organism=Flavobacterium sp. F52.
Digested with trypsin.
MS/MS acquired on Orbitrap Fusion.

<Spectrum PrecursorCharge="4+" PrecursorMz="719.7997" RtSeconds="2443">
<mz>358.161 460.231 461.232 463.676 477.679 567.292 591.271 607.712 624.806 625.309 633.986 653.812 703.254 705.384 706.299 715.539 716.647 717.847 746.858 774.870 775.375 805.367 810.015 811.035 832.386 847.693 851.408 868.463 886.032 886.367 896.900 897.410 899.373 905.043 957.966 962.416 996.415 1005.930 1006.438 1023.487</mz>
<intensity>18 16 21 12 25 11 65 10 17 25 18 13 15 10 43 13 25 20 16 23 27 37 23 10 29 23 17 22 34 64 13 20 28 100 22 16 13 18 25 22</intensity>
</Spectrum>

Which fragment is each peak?
mz,ion
460.231,y4
567.292,y10^2
591.271,y5
624.806,y11^2
625.309,y11^2 13C
706.299,y6
715.539,precursor-NH3^4
716.647,y19^3
717.847,y12^2
774.870,y14^2
775.375,y14^2 13C
805.367,y7
832.386,y15^2
847.693,y22^3
886.032,y23^3
886.367,y23^3 13C
896.900,y16^2
897.410,y16^2 13C
905.043,y24^3
962.416,y17^2
1005.930,y18^2
1006.438,y18^2 13C

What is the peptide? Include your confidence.
YGDDFMHSMEN(deam)GGWDLSKVDMPGMR
Posterior probability: 0.95
Could also be: none in contention

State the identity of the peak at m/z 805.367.
The m/z 805.367 peak is y7, meaning the last 7 residues (VDMPGMR), charge 1+.

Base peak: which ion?
m/z 905.043 corresponds to y24^3, i.e. the last 24 residues (GDDFMHSMENGGWDLSKVDMPGMR), charge 3+.